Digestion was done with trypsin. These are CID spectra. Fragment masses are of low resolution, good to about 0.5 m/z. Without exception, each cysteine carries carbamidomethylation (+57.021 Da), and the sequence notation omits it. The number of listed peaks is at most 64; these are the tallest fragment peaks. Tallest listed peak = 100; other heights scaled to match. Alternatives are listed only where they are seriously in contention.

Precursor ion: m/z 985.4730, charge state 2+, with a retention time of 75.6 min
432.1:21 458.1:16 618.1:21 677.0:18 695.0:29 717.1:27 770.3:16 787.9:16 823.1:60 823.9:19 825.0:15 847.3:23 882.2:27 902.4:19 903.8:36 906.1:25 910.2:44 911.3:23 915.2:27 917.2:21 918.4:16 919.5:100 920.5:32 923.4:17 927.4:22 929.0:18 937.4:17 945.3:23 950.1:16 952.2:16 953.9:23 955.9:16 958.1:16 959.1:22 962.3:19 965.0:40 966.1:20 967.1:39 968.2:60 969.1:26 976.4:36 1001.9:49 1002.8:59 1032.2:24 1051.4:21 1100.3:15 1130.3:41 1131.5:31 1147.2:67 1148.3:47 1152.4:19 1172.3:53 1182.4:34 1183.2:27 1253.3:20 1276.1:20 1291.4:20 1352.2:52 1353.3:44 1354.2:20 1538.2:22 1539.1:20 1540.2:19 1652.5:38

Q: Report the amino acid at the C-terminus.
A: N, that is, asparagine.

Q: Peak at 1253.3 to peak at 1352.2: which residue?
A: The gap equals 98.9 and corresponds to valine (V), which has a residue mass of 99.1.

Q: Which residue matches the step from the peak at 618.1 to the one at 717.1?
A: Observed difference: 99.0. Matching residue: valine (V). Residue mass: 99.1.

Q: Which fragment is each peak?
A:
y3 +LWN 432.1
y5 +GE 618.1
y6 +V 717.1
y10 1147.2
y15 2+ 847.3
b6 695.0
b7 +K 823.1
b10 +PDF 1182.4
b11 +A 1253.3
b12 +V 1352.2
y8-H2O 917.2
y9-H2O 1032.2
b6-H2O 677.0
parent-H2O 2+ 976.4
b7 isotope 823.9
y10 isotope 1148.3
b10 isotope 1183.2
b12 isotope 1353.3

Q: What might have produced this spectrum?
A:
  IYMDATKPDFAVGELWN	99%

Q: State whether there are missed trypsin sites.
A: There are none.